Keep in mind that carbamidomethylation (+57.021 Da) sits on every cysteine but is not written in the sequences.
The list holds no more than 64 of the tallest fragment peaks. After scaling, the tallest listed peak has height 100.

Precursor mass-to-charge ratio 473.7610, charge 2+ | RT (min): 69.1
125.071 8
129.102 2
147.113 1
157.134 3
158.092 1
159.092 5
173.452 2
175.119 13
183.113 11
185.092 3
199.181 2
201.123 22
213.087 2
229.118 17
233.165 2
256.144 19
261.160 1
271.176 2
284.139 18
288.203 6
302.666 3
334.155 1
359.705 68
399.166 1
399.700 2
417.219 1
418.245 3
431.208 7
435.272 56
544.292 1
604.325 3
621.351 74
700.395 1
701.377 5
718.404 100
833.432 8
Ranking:
1. IDPWFLR (secure, 99%)
Elemental formula: C47H67N11O10 | Explained intensity: 93% | Bonds covered: 6 of 6 | Protein match: Carbamoyl phosphate synthase large chain (carB, A0AA86E1A4) | Protein positions: 449-455 | Species: Sulfurospirillum multivorans | Order taken from the database: none
Fragment assignments: y1-NH3+ = 158.092 | W immonium = 159.092 | y1+ = 175.119 | internal DP-CO = 185.092 | a2+ = 201.123 | internal DP = 213.087 | b2+ = 229.118 | internal FL-CO = 233.165 | internal PW-CO = 256.144 | internal FL = 261.160 | y2-NH3+ = 271.176 | internal PW = 284.139 | y2+ = 288.203 | y4-NH3++ = 302.666 | internal WF = 334.155 | y5++ = 359.705 | internal DPW = 399.166 | y6++ = 417.219 | y3-NH3+ = 418.245 | internal PWF = 431.208 | y3+ = 435.272 | internal PWFL = 544.292 | y4-NH3+ = 604.325 | y4+ = 621.351 | y5-NH3+ = 701.377 | y5+ = 718.404 | y6+ = 833.432

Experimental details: The study's record names Sulfurospirillum multivorans and Sulfurospirillum cavolei NBRC 109482. Sample conditions: material: cells; extract: crude extract, short SDS gel cleanup. Enzyme: trypsin. The mass spectrometer used was Orbitrap Fusion, with HCD as the fragmentation method.